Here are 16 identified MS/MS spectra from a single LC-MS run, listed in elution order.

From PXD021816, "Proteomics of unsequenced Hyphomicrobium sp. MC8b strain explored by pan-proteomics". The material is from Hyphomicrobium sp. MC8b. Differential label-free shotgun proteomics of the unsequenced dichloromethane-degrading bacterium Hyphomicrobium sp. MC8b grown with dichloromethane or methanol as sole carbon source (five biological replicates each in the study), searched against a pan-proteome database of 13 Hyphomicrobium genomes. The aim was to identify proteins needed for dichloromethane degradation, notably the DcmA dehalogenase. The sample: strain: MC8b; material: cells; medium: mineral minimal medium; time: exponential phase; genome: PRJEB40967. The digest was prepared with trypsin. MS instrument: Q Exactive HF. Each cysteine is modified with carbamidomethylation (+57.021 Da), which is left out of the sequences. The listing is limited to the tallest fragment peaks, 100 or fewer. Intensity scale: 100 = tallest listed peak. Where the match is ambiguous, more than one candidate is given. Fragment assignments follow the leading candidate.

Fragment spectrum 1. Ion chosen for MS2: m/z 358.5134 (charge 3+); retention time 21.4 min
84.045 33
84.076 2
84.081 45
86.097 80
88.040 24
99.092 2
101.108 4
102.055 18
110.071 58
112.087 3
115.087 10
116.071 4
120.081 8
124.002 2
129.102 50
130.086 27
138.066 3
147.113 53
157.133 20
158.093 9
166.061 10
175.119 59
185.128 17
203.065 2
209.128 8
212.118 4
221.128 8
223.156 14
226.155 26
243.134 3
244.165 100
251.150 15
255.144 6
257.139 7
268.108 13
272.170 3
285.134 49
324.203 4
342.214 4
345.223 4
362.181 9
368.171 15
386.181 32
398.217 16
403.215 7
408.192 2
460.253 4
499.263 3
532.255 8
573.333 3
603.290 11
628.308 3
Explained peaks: 147.113 is y1 | 244.165 is y2 | 386.181 is b3 | 499.263 is b4 | 628.308 is b5 | 129.102 is y1-H2O | 130.086 is y1-NH3 | 226.155 is y2-H2O | 368.171 is b3-H2O | 221.128 is a2 | 203.065 is int SD | 223.156 is int HI-CO | 243.134 is int IE | 251.150 is int HI | 257.139 is int FH-CO | 285.134 is int FH | 398.217 is int FHI | 84.045 is immonium E-H2O | 84.081 is immonium K-NH3 | 86.097 is immonium L/I | 88.040 is immonium D | 101.108 is immonium K | 102.055 is immonium E | 110.071 is immonium H | 120.081 is immonium F
Proposed sequence: TFHIESDPK
Chance of being right: 0.98
PTMs: none | Monoisotopic mass: 1072.5189 Da

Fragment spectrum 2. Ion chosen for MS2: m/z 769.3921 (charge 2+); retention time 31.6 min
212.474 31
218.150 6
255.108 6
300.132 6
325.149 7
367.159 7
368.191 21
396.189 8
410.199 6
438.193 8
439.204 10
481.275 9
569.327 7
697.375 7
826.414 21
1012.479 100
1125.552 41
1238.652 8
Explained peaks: 697.375 is y6 | 826.414 is y7 | 1012.479 is y9 | 1125.552 is y10 | 1238.652 is y11 | 300.132 is b4 | 396.189 is b5-NH3
Proposed sequence: GAGNLLGEEQSGHIR
Chance of being right: 0.90
PTMs: none | Monoisotopic mass: 1536.7645 Da

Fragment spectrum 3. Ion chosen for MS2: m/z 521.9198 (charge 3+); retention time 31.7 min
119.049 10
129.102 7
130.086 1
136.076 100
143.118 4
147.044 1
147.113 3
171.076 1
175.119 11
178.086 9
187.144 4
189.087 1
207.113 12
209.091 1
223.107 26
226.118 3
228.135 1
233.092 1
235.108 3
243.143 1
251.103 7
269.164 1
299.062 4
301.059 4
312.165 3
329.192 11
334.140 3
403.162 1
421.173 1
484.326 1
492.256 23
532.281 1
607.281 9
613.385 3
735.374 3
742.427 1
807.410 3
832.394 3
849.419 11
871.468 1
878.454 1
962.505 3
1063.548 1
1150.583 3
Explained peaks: 175.119 is y1 | 329.192 is y3 | 492.256 is y4 | 607.281 is y5 | 735.374 is y6 | 849.419 is y7 | 962.505 is y8 | 1063.548 is y9 | 532.281 is y9^2 | 1150.583 is y10 | 251.103 is b2 | 312.165 is y3-NH3 | 832.394 is y7-NH3 | 233.092 is b2-H2O | 223.107 is a2 | 171.076 is int ST-H2O | 189.087 is int ST | 228.135 is int IN | 243.143 is int NK | 136.076 is immonium Y
Proposed sequence: YSYSTINKDYPGR
Chance of being right: 0.99
PTMs: none | Monoisotopic mass: 1562.7365 Da

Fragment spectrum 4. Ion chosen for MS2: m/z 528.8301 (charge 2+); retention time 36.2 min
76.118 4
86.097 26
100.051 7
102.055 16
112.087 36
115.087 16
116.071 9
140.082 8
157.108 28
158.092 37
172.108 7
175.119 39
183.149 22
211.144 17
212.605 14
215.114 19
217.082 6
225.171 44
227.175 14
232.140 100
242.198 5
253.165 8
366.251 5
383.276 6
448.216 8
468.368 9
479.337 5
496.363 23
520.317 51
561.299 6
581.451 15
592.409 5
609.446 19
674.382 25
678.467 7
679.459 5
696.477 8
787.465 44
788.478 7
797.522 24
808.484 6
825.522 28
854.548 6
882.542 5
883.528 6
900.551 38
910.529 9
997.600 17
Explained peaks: 175.119 is y1 | 232.140 is y2 | 448.216 is y4 | 561.299 is y5 | 674.382 is y6 | 787.465 is y7 | 900.551 is y8 | 383.276 is b3 | 496.363 is b4 | 609.446 is b5 | 696.477 is b6 | 825.522 is b7 | 882.542 is b8 | 157.108 is y1-H2O | 158.092 is y1-NH3 | 215.114 is y2-NH3 | 883.528 is y8-NH3 | 253.165 is b2-NH3 | 366.251 is b3-NH3 | 479.337 is b4-NH3 | 678.467 is b6-H2O | 679.459 is b6-NH3 | 808.484 is b7-NH3 | 242.198 is a2 | 468.368 is a4 | 581.451 is a5 | 797.522 is a7 | 854.548 is a8 | 520.317 is p-NH3^2 | 217.082 is int SE | 227.175 is int II | 86.097 is immonium L/I | 102.055 is immonium E | 112.087 is immonium R-NH3
Proposed sequence: RIILLSEGR
Chance of being right: 0.99
PTMs: none | Monoisotopic mass: 1055.6451 Da

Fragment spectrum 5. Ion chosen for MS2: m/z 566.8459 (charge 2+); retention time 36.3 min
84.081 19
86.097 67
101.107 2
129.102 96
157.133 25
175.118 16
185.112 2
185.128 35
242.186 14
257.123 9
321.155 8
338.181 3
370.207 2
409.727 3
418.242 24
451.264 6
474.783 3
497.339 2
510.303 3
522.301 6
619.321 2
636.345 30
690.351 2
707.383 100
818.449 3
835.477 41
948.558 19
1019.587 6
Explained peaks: 175.118 is y1 | 338.181 is y2 | 451.264 is y3 | 522.301 is y4 | 636.345 is y5 | 707.383 is y6 | 835.477 is y7 | 418.242 is y7^2 | 948.558 is y8 | 474.783 is y8^2 | 1019.587 is y9 | 510.303 is y9^2 | 185.128 is b2 | 497.339 is b5 | 321.155 is y2-NH3 | 619.321 is y5-NH3 | 690.351 is y6-NH3 | 818.449 is y7-NH3 | 409.727 is y7-NH3^2 | 157.133 is a2 | 242.186 is int LK | 257.123 is int ANA | 370.207 is int ANAL | 84.081 is immonium K-NH3 | 86.097 is immonium L/I | 101.107 is immonium K
Proposed sequence: LALKANALYR
Chance of being right: 0.99
PTMs: none | Monoisotopic mass: 1131.6764 Da

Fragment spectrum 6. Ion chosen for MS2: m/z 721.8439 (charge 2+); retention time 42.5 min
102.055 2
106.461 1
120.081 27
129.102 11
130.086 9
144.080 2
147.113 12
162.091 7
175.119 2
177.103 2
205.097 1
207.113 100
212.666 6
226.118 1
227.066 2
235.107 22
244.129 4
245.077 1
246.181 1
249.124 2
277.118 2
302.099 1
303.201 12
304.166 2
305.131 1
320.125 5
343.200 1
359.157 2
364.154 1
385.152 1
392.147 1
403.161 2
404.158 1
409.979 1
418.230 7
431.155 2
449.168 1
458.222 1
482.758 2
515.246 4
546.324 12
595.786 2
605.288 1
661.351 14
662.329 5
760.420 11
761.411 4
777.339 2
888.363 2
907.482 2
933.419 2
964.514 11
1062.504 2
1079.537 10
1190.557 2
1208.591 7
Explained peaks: 147.113 is y1 | 246.181 is y2 | 303.201 is y3 | 418.230 is y4 | 546.324 is y5 | 661.351 is y6 | 760.420 is y7 | 907.482 is y8 | 964.514 is y9 | 482.758 is y9^2 | 1079.537 is y10 | 235.107 is b2 | 364.154 is b3 | 129.102 is y1-H2O | 130.086 is y1-NH3 | 1062.504 is y10-NH3 | 1190.557 is y11-H2O | 595.786 is y11-H2O^2 | 207.113 is a2 | 177.103 is int GF-CO | 205.097 is int GF | 227.066 is int ED-H2O | 244.129 is int DK | 245.077 is int ED | 249.124 is int FE-CO | 277.118 is int FE | 302.099 is int EDG | 304.166 is int GFV | 320.125 is int DGF | 343.200 is int VDK | 359.157 is int DKD | 392.147 is int FED | 449.168 is int FEDG | 458.222 is int VDKD | 102.055 is immonium E | 120.081 is immonium F
Proposed sequence: SFEDGFVDKDGVK
Chance of being right: 0.99
PTMs: none | Monoisotopic mass: 1441.6725 Da

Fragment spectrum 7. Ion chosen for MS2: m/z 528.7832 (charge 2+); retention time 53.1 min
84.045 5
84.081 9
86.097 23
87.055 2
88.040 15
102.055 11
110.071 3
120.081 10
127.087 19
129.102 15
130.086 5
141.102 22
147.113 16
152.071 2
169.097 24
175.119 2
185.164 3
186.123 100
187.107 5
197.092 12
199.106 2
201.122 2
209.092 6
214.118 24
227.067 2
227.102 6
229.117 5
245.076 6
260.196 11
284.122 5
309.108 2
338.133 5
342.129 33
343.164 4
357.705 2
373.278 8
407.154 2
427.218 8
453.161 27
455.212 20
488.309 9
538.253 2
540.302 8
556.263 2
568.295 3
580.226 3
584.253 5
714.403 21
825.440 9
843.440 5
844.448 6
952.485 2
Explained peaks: 147.113 is y1 | 260.196 is y2 | 373.278 is y3 | 488.309 is y4 | 714.403 is y6 | 357.705 is y6^2 | 843.440 is y7 | 214.118 is b2 | 343.164 is b3 | 129.102 is y1-H2O | 130.086 is y1-NH3 | 825.440 is y7-H2O | 197.092 is b2-NH3 | 87.055 is a1 | 186.123 is a2 | 199.106 is int EP-CO | 201.122 is int VE-CO | 209.092 is int EP-H2O | 227.067 is int ED-H2O | 227.102 is int EP | 229.117 is int VE | 245.076 is int ED | 342.129 is int PED | 455.212 is int VEPE | 568.295 is int PEDLL | 84.045 is immonium E-H2O | 84.081 is immonium K-NH3 | 86.097 is immonium L/I | 88.040 is immonium D | 102.055 is immonium E
Proposed sequence: NVEPEDLLK
Chance of being right: 0.99
PTMs: none | Monoisotopic mass: 1055.5499 Da

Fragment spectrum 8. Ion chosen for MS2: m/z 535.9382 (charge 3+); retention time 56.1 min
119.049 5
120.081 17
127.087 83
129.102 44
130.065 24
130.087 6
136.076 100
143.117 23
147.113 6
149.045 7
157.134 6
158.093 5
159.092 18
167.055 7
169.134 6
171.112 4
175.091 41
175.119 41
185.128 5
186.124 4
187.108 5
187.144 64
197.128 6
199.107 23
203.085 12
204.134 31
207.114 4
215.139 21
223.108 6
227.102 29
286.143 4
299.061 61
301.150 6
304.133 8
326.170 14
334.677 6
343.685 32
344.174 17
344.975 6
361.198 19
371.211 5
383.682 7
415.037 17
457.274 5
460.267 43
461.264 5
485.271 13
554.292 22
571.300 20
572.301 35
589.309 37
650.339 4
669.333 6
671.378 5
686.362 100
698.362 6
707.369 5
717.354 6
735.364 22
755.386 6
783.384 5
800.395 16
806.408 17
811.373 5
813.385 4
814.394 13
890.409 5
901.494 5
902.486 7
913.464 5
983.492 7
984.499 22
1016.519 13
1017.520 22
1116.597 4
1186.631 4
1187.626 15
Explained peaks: 175.119 is y1 | 361.198 is y2 | 460.267 is y3 | 589.309 is y4 | 686.362 is y5 | 343.685 is y5^2 | 186.124 is b2 | 301.150 is b3 | 485.271 is b5 | 572.301 is b6 | 735.364 is b7 | 806.408 is b8 | 158.093 is y1-NH3 | 344.174 is y2-NH3 | 571.300 is y4-H2O | 669.333 is y5-NH3 | 334.677 is y5-H2O^2 | 783.384 is y6-NH3 | 199.107 is b4-NH3^2 | 554.292 is b6-H2O | 717.354 is b7-H2O | 457.274 is a5 | 707.369 is a7 | 157.134 is int LA-CO | 185.128 is int LA | 227.102 is int PE | 326.170 is int PEV | 136.076 is immonium Y | 159.092 is immonium W
Proposed sequence: KGDLASYANPEVWR
Chance of being right: 0.99
PTMs: none | Monoisotopic mass: 1604.7947 Da

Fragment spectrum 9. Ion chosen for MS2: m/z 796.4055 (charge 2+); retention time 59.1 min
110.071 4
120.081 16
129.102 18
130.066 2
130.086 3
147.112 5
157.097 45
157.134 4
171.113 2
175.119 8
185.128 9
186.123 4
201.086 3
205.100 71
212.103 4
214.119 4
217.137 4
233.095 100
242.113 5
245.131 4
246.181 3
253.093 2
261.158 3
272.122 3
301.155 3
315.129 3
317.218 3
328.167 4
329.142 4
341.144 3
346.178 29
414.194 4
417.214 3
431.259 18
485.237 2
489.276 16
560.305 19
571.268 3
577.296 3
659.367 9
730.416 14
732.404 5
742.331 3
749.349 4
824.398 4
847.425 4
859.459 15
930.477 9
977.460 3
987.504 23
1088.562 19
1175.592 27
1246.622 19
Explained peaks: 147.112 is y1 | 246.181 is y2 | 317.218 is y3 | 431.259 is y4 | 560.305 is y5 | 659.367 is y6 | 730.416 is y7 | 859.459 is y8 | 930.477 is y9 | 987.504 is y10 | 1088.562 is y11 | 1175.592 is y12 | 1246.622 is y13 | 233.095 is b2 | 346.178 is b3 | 417.214 is b4 | 129.102 is y1-H2O | 130.086 is y1-NH3 | 328.167 is b3-H2O | 205.100 is a2 | 157.134 is int LA-CO | 171.113 is int AV | 185.128 is int LA | 201.086 is int AE | 217.137 is int ML-CO | 245.131 is int ML | 272.122 is int AEA | 315.129 is int ENA | 329.142 is int GAEA | 414.194 is int AVEN
Proposed sequence: TMLASTGAEAVENAVK
Chance of being right: 0.99
PTMs: none | Monoisotopic mass: 1590.7923 Da

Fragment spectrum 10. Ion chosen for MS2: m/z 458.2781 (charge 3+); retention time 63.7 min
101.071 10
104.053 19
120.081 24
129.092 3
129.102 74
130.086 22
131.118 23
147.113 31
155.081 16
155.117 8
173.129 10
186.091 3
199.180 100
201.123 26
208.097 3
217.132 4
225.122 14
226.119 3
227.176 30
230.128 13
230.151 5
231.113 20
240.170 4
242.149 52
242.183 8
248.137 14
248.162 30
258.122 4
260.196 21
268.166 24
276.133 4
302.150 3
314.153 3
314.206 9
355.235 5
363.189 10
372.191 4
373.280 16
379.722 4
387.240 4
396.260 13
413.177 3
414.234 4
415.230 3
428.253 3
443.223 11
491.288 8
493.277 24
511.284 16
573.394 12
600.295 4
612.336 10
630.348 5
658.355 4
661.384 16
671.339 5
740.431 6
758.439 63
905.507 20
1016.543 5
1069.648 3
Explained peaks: 147.113 is y1 | 248.162 is y2 | 363.189 is y3 | 491.288 is y4 | 661.384 is y6 | 758.439 is y7 | 379.722 is y7^2 | 905.507 is y8 | 227.176 is b2 | 129.102 is y1-H2O | 130.086 is y1-NH3 | 230.151 is y2-H2O | 740.431 is y7-H2O | 1016.543 is y9-NH3 | 199.180 is a2 | 155.081 is int PG | 242.149 is int IQ | 248.137 is int QF-CO | 268.166 is int PGL | 276.133 is int QF | 302.150 is int FPG | 355.235 is int LIQ | 396.260 is int PGLK | 414.234 is int GLKD | 415.230 is int FPGL | 511.284 is int PGLKD | 612.336 is int PGLKDT | 101.071 is immonium Q | 120.081 is immonium F
Proposed sequence: ILIQFPGLKDTK
Chance of being right: 0.99
PTMs: none | Monoisotopic mass: 1371.8126 Da

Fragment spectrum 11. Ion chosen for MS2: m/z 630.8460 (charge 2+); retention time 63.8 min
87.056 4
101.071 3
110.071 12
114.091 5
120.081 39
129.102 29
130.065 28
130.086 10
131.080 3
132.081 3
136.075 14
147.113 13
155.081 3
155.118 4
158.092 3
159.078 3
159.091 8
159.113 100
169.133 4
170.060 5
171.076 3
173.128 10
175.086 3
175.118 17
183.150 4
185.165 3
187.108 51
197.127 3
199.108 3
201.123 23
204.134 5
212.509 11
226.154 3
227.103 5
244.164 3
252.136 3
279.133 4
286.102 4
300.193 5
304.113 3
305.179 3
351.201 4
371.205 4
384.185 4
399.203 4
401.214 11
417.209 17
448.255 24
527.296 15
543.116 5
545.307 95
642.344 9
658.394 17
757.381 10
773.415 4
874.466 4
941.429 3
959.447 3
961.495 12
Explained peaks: 147.113 is y1 | 351.201 is y3 | 448.255 is y4 | 545.307 is y5 | 658.394 is y6 | 773.415 is y7 | 874.466 is y8 | 961.495 is y9 | 187.108 is b2 | 300.193 is b3 | 129.102 is y1-H2O | 130.086 is y1-NH3 | 159.113 is a2 | 155.081 is int PG | 173.128 is int LS-CO | 201.123 is int LS | 252.136 is int PPG | 286.102 is int STD-H2O | 304.113 is int STD | 399.203 is int PPGF | 120.081 is immonium F
Proposed sequence: SVLSTDLPPGFK
Chance of being right: 0.99
PTMs: none | Monoisotopic mass: 1259.6762 Da

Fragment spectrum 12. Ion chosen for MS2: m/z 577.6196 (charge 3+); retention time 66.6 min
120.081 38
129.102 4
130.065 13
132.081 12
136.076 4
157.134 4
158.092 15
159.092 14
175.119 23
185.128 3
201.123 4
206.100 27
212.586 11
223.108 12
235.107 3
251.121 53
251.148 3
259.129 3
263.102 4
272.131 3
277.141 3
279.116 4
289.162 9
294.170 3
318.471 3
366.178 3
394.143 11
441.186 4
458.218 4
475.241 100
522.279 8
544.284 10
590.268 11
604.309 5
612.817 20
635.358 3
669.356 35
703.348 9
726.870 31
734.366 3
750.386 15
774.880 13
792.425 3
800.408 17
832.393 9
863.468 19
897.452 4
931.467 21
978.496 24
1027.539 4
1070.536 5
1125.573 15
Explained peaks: 175.119 is y1 | 289.162 is y3 | 475.241 is y4 | 590.268 is y5 | 703.348 is y6 | 832.393 is y7 | 931.467 is y8 | 544.284 is y9^2 | 612.817 is y10^2 | 669.356 is y11^2 | 726.870 is y12^2 | 800.408 is y13^2 | 279.116 is b2 | 394.143 is b3 | 158.092 is y1-NH3 | 458.218 is y4-NH3 | 1070.536 is y9-NH3 | 251.121 is a2 | 235.107 is int FD-CO | 251.148 is int IH | 263.102 is int FD | 294.170 is int HR | 366.178 is int DIH | 522.279 is int DIHR | 120.081 is immonium F | 159.092 is immonium W
Proposed sequence: MFDIHRVEIDWGGR
Chance of being right: 0.99
PTMs: none | Monoisotopic mass: 1729.8359 Da

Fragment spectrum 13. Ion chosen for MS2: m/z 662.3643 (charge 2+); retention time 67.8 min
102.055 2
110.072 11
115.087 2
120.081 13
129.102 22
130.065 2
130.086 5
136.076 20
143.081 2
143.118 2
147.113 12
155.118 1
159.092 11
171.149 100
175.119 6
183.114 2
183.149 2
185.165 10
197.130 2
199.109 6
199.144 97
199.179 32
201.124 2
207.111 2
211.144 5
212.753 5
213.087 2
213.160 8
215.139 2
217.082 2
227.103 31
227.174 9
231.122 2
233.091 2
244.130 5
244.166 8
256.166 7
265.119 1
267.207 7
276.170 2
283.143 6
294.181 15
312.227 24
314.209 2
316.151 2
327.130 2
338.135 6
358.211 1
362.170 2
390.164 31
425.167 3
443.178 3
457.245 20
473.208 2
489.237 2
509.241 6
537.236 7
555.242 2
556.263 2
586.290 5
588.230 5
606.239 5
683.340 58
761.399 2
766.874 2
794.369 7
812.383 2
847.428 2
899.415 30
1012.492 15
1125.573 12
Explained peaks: 147.113 is y1 | 294.181 is y2 | 457.245 is y3 | 586.290 is y4 | 683.340 is y5 | 812.383 is y6 | 899.415 is y7 | 1012.492 is y8 | 1125.573 is y9 | 199.144 is b2 | 312.227 is b3 | 129.102 is y1-H2O | 130.086 is y1-NH3 | 276.170 is y2-H2O | 794.369 is y6-H2O | 171.149 is a2 | 183.114 is int IS-H2O | 185.165 is int VL-CO | 199.109 is int EP-CO | 199.179 is int LI-CO | 201.124 is int IS | 213.160 is int VL | 217.082 is int SE | 227.103 is int EP | 227.174 is int LI | 314.209 is int LIS | 390.164 is int PEY | 443.178 is int SEPE | 537.236 is int PEYF | 102.055 is immonium E | 120.081 is immonium F | 136.076 is immonium Y
Proposed sequence: VVLISEPEYFK
Chance of being right: 0.99
PTMs: none | Monoisotopic mass: 1322.7122 Da

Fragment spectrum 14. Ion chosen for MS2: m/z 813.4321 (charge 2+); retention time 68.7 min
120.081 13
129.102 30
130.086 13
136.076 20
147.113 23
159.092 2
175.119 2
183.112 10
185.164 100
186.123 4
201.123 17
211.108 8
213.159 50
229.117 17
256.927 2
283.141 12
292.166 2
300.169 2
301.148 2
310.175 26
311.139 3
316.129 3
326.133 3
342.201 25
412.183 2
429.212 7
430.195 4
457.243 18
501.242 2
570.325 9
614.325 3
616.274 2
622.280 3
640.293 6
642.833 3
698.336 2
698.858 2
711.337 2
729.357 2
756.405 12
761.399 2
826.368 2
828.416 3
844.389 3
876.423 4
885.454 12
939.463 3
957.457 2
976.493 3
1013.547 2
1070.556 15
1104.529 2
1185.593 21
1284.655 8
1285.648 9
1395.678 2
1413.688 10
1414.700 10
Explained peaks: 147.113 is y1 | 310.175 is y2 | 457.243 is y3 | 570.325 is y4 | 756.405 is y5 | 885.454 is y6 | 1013.547 is y7 | 1070.556 is y8 | 1185.593 is y9 | 1284.655 is y10 | 642.833 is y10^2 | 1413.688 is y11 | 213.159 is b2 | 342.201 is b3 | 129.102 is y1-H2O | 130.086 is y1-NH3 | 292.166 is y2-H2O | 1395.678 is y11-H2O | 185.164 is a2 | 186.123 is int GK | 201.123 is int VE-CO | 211.108 is int VE-H2O | 229.117 is int VE | 283.141 is int FY-CO | 300.169 is int WL | 301.148 is int DGK | 311.139 is int FY | 316.129 is int EW | 429.212 is int EWL | 430.195 is int DGKE | 501.242 is int GKEW | 120.081 is immonium F | 136.076 is immonium Y | 159.092 is immonium W | 1285.648 is y10 iso1 | 1414.700 is y11 iso1
Proposed sequence: LVEVDGKEWLFYK
Chance of being right: 0.99
PTMs: none | Monoisotopic mass: 1624.8501 Da

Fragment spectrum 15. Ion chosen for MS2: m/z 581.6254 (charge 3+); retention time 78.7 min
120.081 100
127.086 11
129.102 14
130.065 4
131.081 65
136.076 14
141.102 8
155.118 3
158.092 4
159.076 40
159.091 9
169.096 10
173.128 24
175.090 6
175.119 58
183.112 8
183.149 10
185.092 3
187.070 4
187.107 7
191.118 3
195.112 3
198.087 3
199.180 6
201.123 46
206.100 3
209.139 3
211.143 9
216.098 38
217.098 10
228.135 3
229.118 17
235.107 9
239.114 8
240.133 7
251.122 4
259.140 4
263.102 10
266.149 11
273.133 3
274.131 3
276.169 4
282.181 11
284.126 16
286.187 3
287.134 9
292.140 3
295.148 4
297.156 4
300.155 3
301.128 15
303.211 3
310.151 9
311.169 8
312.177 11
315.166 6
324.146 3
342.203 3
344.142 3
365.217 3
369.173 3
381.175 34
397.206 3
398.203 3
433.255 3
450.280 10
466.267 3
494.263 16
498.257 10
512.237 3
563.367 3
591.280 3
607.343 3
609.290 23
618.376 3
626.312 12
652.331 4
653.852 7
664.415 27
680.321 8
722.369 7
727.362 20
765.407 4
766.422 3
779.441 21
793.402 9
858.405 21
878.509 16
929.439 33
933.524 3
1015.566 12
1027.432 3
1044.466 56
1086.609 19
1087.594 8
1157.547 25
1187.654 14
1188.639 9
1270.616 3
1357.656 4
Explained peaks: 175.119 is y1 | 312.177 is y2 | 498.257 is y3 | 626.312 is y4 | 727.362 is y5 | 858.405 is y6 | 929.439 is y7 | 1044.466 is y8 | 1157.547 is y9 | 1357.656 is y11 | 159.076 is b2 | 216.098 is b3 | 287.134 is b4 | 158.092 is y1-NH3 | 295.148 is y2-NH3 | 609.290 is y4-NH3 | 1027.432 is y8-NH3 | 198.087 is b3-H2O | 131.081 is a2 | 259.140 is a4 | 228.135 is int GAV | 300.155 is int IDA | 315.166 is int GAVS | 342.203 is int LID | 159.091 is immonium W
Proposed sequence: SAGAVSLIDAMTQWHR
Chance of being right: 0.99
PTMs: none | Monoisotopic mass: 1741.8570 Da

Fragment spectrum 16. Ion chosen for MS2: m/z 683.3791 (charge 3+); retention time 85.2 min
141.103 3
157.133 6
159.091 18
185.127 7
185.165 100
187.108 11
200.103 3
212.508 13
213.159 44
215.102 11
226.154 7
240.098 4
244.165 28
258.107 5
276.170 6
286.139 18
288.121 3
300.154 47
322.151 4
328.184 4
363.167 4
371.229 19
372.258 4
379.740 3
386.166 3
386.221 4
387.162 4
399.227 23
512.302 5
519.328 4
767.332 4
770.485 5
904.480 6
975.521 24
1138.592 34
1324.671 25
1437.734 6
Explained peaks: 244.165 is y2 | 372.258 is y3 | 519.328 is y4 | 904.480 is y7 | 975.521 is y8 | 1138.592 is y9 | 1324.671 is y10 | 1437.734 is y11 | 213.159 is b2 | 512.302 is b5 | 226.154 is y2-H2O | 185.165 is a2 | 157.133 is int LA-CO | 185.127 is int LA | 187.108 is int DV-CO | 200.103 is int AQ | 215.102 is int DV | 240.098 is int QE-H2O | 258.107 is int QE | 276.170 is int FK | 286.139 is int ADV | 300.154 is int LAD | 328.184 is int DVL | 363.167 is int YAQ | 386.166 is int QEQ | 159.091 is immonium W
Proposed sequence: LVLADVLWYAQEQFKPK
Chance of being right: 0.99
PTMs: none | Monoisotopic mass: 2047.1142 Da